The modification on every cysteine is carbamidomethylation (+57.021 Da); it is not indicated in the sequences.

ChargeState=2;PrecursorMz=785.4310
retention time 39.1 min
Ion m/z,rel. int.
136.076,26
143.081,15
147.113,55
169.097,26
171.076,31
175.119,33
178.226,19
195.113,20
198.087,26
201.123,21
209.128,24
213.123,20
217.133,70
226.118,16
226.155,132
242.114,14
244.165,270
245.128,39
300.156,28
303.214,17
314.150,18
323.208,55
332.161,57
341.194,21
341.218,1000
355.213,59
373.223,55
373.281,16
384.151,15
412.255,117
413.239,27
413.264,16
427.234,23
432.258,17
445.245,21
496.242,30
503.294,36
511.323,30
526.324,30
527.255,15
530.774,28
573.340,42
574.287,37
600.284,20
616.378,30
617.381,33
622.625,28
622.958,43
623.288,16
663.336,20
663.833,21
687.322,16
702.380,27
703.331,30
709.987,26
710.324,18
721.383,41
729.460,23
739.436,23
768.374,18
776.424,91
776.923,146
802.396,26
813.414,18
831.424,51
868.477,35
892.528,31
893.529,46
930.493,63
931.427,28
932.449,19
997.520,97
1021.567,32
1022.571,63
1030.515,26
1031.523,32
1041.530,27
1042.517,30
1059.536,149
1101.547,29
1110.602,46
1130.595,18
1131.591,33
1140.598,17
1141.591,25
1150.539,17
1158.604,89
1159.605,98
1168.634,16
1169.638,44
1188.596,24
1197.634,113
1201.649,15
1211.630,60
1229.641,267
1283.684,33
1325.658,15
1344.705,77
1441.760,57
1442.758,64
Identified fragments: y1 +K at 147.113, y2 +P at 244.165, y3 +P at 341.218, y4 +A at 412.255, y5 +V at 511.323, y7 +VE at 739.436, y8 +E at 868.477, y9 +E at 997.520, y10 +I at 1110.602, y11 +S at 1197.634, y12 +F at 1344.705, y13 +P at 1441.760, y13++ at 721.383, b2 +KP at 226.155, b3 +F at 373.223, b5 +SI at 573.340, b6 +E at 702.380, b7 +E at 831.424, b8 +V at 930.493, b9 +E at 1059.536, b10 +V at 1158.604, b11 +A at 1229.641, y3-H2O at 323.208, b2-NH3 at 209.128, b3-H2O at 355.213, b7-H2O at 813.414, b9-H2O at 1041.530, b9-NH3 at 1042.517, b10-H2O at 1140.598, b11-H2O at 1211.630, a11 at 1201.649, parent-H2O++ at 776.424, parent-NH3++ at 776.923, int(AP) at 169.097, int(PP) at 195.113, int(SI) at 201.123, int(PF-CO) at 217.133, int(PF) at 245.128, int(EVA) at 300.156, int(PFS-H2O) at 314.150, int(PFS) at 332.161, int(PFSI) at 445.245, int(PFSIE) at 574.287, int(PFSIEE) at 703.331, b10 isotope at 1159.605, y13 isotope at 1442.758
Proposed sequence: KPFSIEEVEVAPPK (prob. 99%)
Monoisotopic mass: 1568.8450 Da; Share of listed intensity explained: 74%; Cleavages seen: 13 of 13; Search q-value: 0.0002; Order taken from the database: none

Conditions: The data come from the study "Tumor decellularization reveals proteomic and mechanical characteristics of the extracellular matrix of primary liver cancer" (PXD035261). Taxon: Homo sapiens. The enzyme used for digestion was trypsin. MS2 spectra: HCD, acquired on Orbitrap Fusion Lumos.